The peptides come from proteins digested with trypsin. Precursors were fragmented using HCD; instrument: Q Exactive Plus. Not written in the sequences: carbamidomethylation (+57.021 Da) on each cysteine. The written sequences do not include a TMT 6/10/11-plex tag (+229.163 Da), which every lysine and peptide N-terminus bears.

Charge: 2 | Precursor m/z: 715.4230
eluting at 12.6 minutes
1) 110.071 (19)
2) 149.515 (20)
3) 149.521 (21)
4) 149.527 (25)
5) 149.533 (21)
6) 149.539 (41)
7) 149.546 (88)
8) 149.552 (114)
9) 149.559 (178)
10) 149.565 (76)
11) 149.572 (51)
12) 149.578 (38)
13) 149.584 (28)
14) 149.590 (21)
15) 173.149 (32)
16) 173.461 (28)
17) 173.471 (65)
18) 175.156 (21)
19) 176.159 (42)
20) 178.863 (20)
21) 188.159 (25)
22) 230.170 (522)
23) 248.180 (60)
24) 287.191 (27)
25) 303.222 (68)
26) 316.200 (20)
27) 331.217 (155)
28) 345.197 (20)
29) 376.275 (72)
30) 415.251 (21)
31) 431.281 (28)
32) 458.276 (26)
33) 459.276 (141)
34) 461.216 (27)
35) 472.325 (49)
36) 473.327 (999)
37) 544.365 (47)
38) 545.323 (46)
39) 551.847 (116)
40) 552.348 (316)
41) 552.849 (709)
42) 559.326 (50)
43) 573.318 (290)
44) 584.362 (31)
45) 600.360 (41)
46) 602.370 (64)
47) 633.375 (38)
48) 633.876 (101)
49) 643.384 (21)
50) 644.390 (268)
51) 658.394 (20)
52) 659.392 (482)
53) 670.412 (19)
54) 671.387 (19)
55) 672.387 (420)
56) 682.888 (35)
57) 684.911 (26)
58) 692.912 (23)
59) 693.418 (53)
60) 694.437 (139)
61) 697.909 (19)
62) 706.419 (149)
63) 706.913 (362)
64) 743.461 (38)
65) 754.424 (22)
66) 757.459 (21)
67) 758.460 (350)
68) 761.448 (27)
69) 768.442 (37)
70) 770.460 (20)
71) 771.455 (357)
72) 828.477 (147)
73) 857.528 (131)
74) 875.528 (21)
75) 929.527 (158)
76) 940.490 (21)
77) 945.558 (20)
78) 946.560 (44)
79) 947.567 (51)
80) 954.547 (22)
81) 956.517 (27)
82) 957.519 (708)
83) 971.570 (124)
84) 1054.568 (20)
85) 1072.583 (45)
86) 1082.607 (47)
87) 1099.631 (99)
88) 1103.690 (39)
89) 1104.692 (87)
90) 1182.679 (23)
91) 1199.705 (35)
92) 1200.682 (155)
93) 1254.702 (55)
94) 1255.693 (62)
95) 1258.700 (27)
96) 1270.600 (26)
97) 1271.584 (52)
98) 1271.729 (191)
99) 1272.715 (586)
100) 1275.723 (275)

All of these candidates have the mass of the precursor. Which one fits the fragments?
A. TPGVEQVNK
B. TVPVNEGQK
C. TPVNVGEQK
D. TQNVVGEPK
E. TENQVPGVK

D. Compare the matched b and y ions: 6 for A, 4 for B, 5 for C, 16 for D and 4 for E.

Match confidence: firm, 99%
Peak annotations:
473.327  y2+
957.519  b7+
230.170  cleaved tag
659.392  y4+
672.387  b4+
706.913  parent-NH3++
771.455  b5+
758.460  y5+
573.318  b3+
644.390  a4+
929.527  a7+
331.217  b1+
706.419  parent-H2O++
828.477  b6+
459.276  b2+
857.528  y6+
971.570  y7+
1099.631  y8+
376.275  y1+
303.222  a1+
602.370  y3+
1082.607  y8-NH3+
545.323  a3+
743.461  a5+
584.362  y3-H2O+
431.281  a2+
754.424  b5-NH3+
954.547  y7-NH3+
940.490  b7-NH3+
1054.568  b8+